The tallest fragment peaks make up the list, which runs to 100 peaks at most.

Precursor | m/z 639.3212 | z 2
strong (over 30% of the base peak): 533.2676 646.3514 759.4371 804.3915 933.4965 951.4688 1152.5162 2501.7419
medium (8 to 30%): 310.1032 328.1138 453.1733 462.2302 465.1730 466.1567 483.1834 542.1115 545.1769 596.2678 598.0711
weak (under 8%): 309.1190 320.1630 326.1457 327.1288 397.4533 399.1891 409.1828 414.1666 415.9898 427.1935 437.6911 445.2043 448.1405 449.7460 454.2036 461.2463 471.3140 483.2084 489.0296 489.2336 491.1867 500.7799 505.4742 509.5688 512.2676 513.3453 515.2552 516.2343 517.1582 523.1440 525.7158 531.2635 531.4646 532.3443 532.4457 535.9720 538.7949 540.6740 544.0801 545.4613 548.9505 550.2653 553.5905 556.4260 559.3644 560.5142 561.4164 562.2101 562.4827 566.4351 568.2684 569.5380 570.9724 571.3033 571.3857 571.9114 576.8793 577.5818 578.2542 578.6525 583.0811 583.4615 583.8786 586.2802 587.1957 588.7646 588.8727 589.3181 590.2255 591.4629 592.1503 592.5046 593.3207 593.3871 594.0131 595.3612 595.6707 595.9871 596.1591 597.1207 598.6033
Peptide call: QSESSILATEGR (prob. 90%)
Formula: C51H88N16O22
Precursor error: +1.5 ppm
Cleavages seen: 5 of 11
Protein match: Uncharacterized protein (CD630_02140, Q18CV1)
Species: Clostridioides difficile
Precursor neutral mass: 1276.628 Da
Peak labels: 462.2302: y4; 533.2676: y5; 646.3514: y6; 759.4371: y7; 933.4965: y9; 445.2043: y4-NH3; 515.2552: y5-H2O; 327.1288: b3-H2O; 328.1138: b3-NH3

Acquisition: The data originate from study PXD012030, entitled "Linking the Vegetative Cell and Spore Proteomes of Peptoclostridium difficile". The material is from Clostridioides difficile 630. Conditions of this sample: strain: 630; method: 15N metabolic labelling; ZIC-HILIC fractionation; nanoLC FT-ICR MS/MS. The enzyme used for digestion was trypsin.